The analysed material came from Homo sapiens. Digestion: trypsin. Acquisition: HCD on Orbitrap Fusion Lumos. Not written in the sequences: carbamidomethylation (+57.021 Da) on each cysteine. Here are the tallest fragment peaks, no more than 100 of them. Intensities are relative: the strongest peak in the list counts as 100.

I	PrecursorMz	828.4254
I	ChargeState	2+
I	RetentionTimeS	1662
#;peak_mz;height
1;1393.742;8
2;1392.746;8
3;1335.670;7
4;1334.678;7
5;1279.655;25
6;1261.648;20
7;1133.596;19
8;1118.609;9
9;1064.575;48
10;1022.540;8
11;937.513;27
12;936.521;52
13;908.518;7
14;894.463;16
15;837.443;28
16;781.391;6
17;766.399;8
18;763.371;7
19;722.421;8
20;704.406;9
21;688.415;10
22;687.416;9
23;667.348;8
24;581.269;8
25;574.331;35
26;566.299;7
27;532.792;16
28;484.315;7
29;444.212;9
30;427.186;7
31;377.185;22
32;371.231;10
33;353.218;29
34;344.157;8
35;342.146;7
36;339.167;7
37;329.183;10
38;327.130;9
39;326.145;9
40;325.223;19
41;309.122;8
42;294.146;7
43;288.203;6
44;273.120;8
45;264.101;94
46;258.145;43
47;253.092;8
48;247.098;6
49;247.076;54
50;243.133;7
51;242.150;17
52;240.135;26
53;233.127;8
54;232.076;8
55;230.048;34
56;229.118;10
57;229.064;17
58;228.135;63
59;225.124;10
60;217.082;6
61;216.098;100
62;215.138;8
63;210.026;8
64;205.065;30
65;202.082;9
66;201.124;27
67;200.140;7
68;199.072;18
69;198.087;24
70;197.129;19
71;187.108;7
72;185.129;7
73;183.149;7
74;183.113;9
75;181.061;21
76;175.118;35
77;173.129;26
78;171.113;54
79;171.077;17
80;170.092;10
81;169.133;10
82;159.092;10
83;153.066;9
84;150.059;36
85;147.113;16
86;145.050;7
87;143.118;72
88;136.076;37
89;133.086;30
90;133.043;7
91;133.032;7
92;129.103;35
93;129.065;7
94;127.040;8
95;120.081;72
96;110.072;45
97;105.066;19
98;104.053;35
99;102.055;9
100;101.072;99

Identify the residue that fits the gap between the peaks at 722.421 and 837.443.
The residue matching the gap of 115.022 is aspartate (D), residue mass 115.027.

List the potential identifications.
GLSILTHDVQSQLNM (0.99)

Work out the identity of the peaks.
* 101.072 = Q immonium
* 264.101 = y2
* 143.118 = a2
* 171.113 = b2
* 247.076 = y2-NH3
* 936.521 = b9
* 1064.575 = b10
* 110.072 = H immonium
* 258.145 = b3
* 150.059 = y1
* 104.053 = M immonium
* 353.218 = b4-H2O
* 837.443 = b8
* 240.135 = b3-H2O
* 1279.655 = b12
* 377.185 = y3
* 1261.648 = b12-H2O
* 1133.596 = b11-H2O
* 532.792 = b10 2+
* 329.183 = int(SQL)
* 371.231 = b4
* 704.406 = b7-H2O
* 326.145 = int(QSQ-H2O)
* 722.421 = b7
* 1393.742 = b13 isotope
* 344.157 = int(QSQ)
* 1392.746 = b13
* 908.518 = a9
* 484.315 = b5

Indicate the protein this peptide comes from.
Talin rod domain-containing protein 1 (TLNRD1, Q9H1K6), residues 88 to 102.

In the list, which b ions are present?
b2, b3, b4, b5, b7, b8, b9, b10, b12 and b13.